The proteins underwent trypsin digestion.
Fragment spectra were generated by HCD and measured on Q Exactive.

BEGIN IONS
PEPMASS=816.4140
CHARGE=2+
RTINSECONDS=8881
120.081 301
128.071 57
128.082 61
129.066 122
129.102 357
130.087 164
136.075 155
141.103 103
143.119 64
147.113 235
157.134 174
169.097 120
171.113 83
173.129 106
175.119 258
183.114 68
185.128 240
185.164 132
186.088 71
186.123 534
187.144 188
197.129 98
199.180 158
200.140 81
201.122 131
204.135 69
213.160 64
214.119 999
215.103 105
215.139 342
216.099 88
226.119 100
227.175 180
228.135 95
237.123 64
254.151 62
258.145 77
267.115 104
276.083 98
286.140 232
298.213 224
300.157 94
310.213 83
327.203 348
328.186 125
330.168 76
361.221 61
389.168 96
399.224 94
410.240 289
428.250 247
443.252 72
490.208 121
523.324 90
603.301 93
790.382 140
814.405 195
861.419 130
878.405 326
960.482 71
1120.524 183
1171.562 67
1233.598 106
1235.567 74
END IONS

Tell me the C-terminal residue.
Residue: lysine (K).

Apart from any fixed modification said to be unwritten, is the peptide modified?
Yes, as follows: carbamidomethylation on C6.

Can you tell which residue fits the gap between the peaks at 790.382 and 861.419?
The two peaks differ by 71.037; this matches alanine (A), residue mass 71.037.

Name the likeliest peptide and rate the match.
VDAILC(cam)VAGGWAGGSAK
Confidence: 0.99

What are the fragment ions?
ion	m/z
y(1)	147.113
y(9)	790.382
y(10)	861.419
y(11)	960.482
y(12)	1120.524
y(13)	1233.598
b(2)	215.103
b(3)	286.140
b(4)	399.224
y(1)-H2O	129.102
y(1)-NH3	130.087
y(2)-H2O	200.140
y(2)-NH3	201.122
a(3)	258.145

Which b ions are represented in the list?
b2, b3 and b4.

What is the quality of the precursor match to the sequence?
The calculated m/z comes out at 816.4141, for an error of -0.2 ppm.